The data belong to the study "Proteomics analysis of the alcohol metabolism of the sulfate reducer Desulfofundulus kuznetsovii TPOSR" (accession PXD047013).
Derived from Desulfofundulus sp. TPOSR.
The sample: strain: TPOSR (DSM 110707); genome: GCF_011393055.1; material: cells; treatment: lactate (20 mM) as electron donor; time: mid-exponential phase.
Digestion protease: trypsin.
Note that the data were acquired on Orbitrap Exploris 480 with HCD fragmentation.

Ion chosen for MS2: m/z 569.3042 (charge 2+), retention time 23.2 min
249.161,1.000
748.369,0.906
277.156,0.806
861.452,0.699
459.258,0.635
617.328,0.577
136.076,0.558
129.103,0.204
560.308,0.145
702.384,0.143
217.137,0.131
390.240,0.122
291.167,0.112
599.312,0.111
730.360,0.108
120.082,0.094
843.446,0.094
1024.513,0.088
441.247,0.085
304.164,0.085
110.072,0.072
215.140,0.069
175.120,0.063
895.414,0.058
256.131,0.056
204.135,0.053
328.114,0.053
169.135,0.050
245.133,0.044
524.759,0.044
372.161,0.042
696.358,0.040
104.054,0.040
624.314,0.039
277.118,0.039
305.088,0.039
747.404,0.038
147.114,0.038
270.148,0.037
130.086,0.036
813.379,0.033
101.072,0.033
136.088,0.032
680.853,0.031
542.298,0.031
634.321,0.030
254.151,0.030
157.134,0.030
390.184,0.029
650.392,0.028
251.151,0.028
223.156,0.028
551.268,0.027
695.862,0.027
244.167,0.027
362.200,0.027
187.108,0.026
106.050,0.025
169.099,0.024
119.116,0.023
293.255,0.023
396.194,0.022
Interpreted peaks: {"249.161": "a2", "748.369": "y8", "277.156": "b2", "861.452": "y9", "459.258": "y5", "617.328": "y7", "136.076": "immonium Y", "129.103": "y1-H2O", "560.308": "y6", "217.137": "internal-IM-CO", "390.240": "b3", "291.167": "y3", "599.312": "y7-H2O", "730.360": "y8-H2O", "843.446": "y9-H2O", "1024.513": "y10", "441.247": "y5-H2O", "256.131": "internal-GTP", "204.135": "y2", "245.133": "internal-IM", "104.054": "immonium M", "147.114": "y1", "270.148": "internal-TPA", "130.086": "y1-NH3", "542.298": "y6-H2O", "187.108": "y2-NH3", "169.099": "internal-PA"}
Sequence: LYIMGTPASGK
How sure: high
Alternative assignments: n/a
Modifications: none
Formula: C51H84N12O15S
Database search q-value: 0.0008
Cleavage: one end was not made by the enzyme
Stretches of unproven order: P7-A8